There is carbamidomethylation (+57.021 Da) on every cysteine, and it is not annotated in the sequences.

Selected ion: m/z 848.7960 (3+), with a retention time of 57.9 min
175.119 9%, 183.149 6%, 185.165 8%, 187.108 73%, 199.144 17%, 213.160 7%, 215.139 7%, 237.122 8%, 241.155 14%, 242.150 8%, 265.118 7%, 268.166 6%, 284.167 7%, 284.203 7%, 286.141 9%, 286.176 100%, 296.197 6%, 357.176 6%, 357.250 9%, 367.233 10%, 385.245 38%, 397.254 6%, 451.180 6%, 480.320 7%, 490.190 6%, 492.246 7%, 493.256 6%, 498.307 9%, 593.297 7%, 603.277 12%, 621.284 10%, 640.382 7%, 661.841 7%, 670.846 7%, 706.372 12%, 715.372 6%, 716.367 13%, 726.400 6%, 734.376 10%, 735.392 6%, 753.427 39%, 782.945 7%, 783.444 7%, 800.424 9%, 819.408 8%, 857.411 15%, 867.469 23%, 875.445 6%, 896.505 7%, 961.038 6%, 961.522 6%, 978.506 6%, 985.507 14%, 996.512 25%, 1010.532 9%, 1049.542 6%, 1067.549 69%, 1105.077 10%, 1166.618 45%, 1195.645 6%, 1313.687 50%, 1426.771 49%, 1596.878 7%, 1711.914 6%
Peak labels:
| m/z | ion |
|---|---|
| 185.165 | internal-VI-CO |
| 187.108 | b2 |
| 199.144 | internal-VV |
| 213.160 | internal-VI |
| 215.139 | internal-IT |
| 237.122 | internal-TY-CO |
| 265.118 | internal-TY |
| 268.166 | b3-H2O |
| 286.141 | internal-DGI |
| 286.176 | b3 |
| 357.176 | internal-ADGI |
| 357.250 | a4 |
| 367.233 | b4-H2O |
| 385.245 | b4 |
| 397.254 | y3 |
| 451.180 | internal-TYAD |
| 480.320 | b5-H2O |
| 498.307 | y4 |
| 753.427 | y7 |
| 867.469 | y8 |
| 978.506 | y9-H2O |
| 996.512 | y9 |
| 1049.542 | y10-H2O |
| 1067.549 | y10 |
| 1166.618 | y11 |
| 1313.687 | y12 |
| 1426.771 | y13 |
| 1596.878 | y15 |
| 1711.914 | y16 |
Candidate: SVVVITYADGILFVAENPSATLHK (very high)
Precursor error: +1.0 ppm
Share of listed intensity explained: 70%
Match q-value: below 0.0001
From protein: Proteasome subunit alpha (prcA, Q0RLT6)
Taxon: Frankia alni

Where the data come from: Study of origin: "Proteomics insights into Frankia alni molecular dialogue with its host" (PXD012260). Species: Frankia alni ACN14a. Experimental condition: strain: ACN14a. Proteins were subjected to digestion with trypsin. Mass spectrometer used: Q Exactive.